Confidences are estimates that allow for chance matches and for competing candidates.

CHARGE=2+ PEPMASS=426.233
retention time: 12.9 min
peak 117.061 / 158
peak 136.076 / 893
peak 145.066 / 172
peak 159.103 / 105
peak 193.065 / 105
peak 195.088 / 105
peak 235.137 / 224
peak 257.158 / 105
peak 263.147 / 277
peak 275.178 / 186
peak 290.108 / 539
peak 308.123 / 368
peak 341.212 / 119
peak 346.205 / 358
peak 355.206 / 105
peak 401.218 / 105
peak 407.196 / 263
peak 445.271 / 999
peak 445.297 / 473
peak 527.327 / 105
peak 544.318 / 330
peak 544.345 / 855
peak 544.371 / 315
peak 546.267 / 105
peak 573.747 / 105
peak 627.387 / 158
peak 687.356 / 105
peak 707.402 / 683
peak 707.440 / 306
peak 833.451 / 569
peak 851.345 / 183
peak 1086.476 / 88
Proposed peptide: GSYVVAQK
Reliability: 0.99
Theoretical neutral mass: 850.4549 Da
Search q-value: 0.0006
From protein: Dyp-type peroxidase family protein (T265_07809, A0A075AAE2)
Organism: Opisthorchis viverrini
Measured neutral mass: 850.451 Da
Residues whose order the peaks leave open: G1-S2, A6-K8
Labelled peaks:
- 136.076: immonium Y
- 257.158: y(2)-H2O
- 290.108: b(3)-H2O
- 308.123: b(3)
- 346.205: y(3)
- 407.196: b(4)
- 445.271: y(4)
- 527.327: y(5)-NH3
- 544.345: y(5)
- 687.356: b(7)-H2O
- 707.402: y(6)

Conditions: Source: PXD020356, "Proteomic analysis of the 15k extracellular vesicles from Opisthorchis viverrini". Material from Opisthorchis viverrini was analysed. The study characterises the proteome of the larger extracellular vesicles (microvesicles pelleting at 15,000 g) released by the liver fluke Opisthorchis viverrini. Vesicles were split into surface-exposed peptides, luminal cargo and membrane-associated proteins, and each fraction was analysed by LC-MS/MS. Experimental condition: material: extracellular vesicles pelleting at 15,000 g (microvesicles); extract: EV cargo (luminal) proteins. For digestion, trypsin was used. Instrument: TripleTOF 6600.